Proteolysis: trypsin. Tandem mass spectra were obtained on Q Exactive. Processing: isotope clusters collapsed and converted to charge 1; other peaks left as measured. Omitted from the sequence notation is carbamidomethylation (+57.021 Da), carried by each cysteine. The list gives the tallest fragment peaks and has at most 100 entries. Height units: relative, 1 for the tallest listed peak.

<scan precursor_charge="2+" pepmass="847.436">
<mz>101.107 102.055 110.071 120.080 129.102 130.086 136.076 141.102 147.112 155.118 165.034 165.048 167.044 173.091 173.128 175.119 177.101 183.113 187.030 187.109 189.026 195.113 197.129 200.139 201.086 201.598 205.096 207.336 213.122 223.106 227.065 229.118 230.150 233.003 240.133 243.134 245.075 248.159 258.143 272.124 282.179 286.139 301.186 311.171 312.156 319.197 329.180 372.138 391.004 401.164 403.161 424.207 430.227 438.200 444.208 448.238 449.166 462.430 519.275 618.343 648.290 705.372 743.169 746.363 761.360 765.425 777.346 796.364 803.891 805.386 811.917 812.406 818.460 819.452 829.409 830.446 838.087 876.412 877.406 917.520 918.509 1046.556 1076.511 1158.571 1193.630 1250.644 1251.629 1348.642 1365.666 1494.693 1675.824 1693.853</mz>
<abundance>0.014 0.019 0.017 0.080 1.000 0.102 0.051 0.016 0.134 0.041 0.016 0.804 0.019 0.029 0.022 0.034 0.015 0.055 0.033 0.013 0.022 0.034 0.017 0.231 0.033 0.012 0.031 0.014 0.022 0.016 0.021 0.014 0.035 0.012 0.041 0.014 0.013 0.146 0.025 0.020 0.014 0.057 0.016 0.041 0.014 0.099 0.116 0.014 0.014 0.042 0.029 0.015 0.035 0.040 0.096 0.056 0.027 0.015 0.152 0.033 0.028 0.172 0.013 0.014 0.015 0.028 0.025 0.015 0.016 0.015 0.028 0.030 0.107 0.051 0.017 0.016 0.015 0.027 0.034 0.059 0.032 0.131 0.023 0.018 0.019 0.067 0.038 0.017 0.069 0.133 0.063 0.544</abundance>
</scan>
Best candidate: AKEDGFEVLSVAEATK - 0.99
Modified residues: none; Chemical formula: C74H120N18O27; Matched intensity: 64%; Cleavages seen: 15 of 15; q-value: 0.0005; Precursor neutral mass: 1692.857 Da
Peaks accounted for: 101.11 imm K, 102.06 imm E, 120.08 imm F, 129.10 y1-H2O, 130.09 y1-NH3, 147.11 y1, 183.11 b2-NH3, 200.14 b2, 230.15 y2-H2O, 240.13 SVA-H2O internal, 248.16 y2, 258.14 SVA internal, 272.12 AEA internal, 301.19 a3, 311.17 b3-H2O, 312.16 b3-NH3, 319.20 y3, 329.18 b3, 430.23 y4-H2O, 444.21 b4, 448.24 y4, 449.17 EDGF internal, 519.28 y5, 618.34 y6, 648.29 b6, 705.37 y7, 777.35 b7, 811.92 y15++, 818.46 y8, 876.41 b8, 917.52 y9, 1046.56 y10, 1076.51 b10, 1158.57 b11-NH3, 1193.63 y11, 1250.64 y12, 1348.64 y13-NH3, 1365.67 y13, 1693.85 parent